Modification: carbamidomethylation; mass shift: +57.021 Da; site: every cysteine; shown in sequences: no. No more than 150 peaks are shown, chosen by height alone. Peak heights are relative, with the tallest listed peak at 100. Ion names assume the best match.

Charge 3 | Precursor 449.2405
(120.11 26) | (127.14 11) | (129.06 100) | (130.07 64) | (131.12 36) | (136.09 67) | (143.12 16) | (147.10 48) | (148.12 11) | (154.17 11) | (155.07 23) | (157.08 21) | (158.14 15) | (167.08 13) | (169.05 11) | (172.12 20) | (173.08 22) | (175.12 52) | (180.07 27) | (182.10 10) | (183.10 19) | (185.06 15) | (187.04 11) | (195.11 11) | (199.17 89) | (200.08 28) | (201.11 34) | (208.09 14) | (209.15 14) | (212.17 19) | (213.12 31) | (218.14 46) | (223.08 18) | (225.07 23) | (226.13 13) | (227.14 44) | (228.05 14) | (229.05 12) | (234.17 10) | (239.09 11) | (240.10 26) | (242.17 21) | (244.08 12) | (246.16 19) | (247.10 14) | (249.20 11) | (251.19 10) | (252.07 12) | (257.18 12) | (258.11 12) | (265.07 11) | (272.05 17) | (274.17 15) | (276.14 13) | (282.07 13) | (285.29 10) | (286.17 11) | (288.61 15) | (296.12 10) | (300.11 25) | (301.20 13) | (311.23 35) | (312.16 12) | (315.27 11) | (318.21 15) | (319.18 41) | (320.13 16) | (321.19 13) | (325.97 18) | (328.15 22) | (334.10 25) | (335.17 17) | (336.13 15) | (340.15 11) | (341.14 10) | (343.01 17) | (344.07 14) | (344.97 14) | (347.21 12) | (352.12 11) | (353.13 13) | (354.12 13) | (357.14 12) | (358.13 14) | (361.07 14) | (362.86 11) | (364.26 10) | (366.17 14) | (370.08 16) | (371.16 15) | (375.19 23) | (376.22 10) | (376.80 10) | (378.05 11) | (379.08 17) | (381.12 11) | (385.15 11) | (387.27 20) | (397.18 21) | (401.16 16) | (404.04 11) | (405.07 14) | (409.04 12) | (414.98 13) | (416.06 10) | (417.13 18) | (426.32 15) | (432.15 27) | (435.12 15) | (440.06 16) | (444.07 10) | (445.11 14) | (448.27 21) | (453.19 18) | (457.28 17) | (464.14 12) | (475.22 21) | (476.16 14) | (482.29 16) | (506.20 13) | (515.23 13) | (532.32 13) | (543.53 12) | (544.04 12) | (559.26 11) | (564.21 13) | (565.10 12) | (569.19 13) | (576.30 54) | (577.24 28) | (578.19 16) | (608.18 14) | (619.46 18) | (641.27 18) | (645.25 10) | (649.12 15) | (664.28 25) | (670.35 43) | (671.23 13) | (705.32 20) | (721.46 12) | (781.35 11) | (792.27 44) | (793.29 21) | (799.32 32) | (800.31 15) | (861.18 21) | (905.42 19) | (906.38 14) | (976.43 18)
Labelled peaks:
| m/z | ion |
|---|---|
| 147.10 | y1 +K |
| 475.22 | y4 +GRD |
| 576.30 | y5 +T |
| 705.32 | y6 +E |
| 792.27 | y7 +S |
| 905.42 | y8 +L |
| 976.43 | y9 +A |
| 242.17 | b2 +LQ |
| 641.27 | b6 |
| 129.06 | y1-H2O |
| 353.13 | y6 2+ or b3-NH3 |
| 793.29 | y7 isotope |
| 906.38 | y8 isotope |
Call: LQQALSETGRDK, near certain, 99%
Formula: C55H96N18O21
Source protein: Esterase YjfP (yjfP, P39298)
Species: Escherichia coli
Measured neutral mass: 1344.700 Da
Stretches of unproven order: L1-Q2, G9-D11

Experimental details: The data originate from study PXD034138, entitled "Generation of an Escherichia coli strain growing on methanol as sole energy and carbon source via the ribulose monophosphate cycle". Organism of origin: Escherichia coli. The sample: material: cells. Digestion was done with trypsin. Instrument = Orbitrap Fusion Lumos. Fragments were measured at unit resolution, so match them within 0.5 m/z.